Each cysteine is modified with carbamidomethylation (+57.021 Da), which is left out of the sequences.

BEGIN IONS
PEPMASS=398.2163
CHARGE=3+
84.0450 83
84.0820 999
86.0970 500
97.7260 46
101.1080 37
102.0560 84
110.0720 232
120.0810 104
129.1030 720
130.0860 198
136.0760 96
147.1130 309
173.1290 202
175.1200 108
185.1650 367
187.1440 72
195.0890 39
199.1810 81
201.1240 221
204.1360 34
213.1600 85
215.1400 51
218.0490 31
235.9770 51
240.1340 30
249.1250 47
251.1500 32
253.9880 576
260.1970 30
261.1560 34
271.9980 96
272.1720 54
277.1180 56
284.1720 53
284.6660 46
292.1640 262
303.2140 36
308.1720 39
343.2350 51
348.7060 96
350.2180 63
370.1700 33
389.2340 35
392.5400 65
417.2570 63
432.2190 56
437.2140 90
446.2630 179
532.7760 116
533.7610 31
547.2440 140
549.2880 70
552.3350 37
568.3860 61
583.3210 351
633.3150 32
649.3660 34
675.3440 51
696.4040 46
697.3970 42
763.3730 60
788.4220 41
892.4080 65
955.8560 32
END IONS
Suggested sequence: KFELKDGNGGK (99%)
Modifications: none; Monoisotopic mass: 1191.6248 Da; Cleavages seen: 8 of 10; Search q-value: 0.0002
Fragment matches:
mz,ion
84.0450,imm. E-H2O
84.0820,imm. K-NH3
86.0970,imm. L/I
101.1080,a1
102.0560,imm. E
120.0810,imm. F
129.1030,y1-H2O
130.0860,y1-NH3
147.1130,y1
204.1360,y2
261.1560,y3
392.5400,p-NH3+++
432.2190,y5
532.7760,y10++
547.2440,y6
675.3440,y7
788.4220,y8

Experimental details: Species of origin: Arabidopsis thaliana. Protease for the digest: trypsin.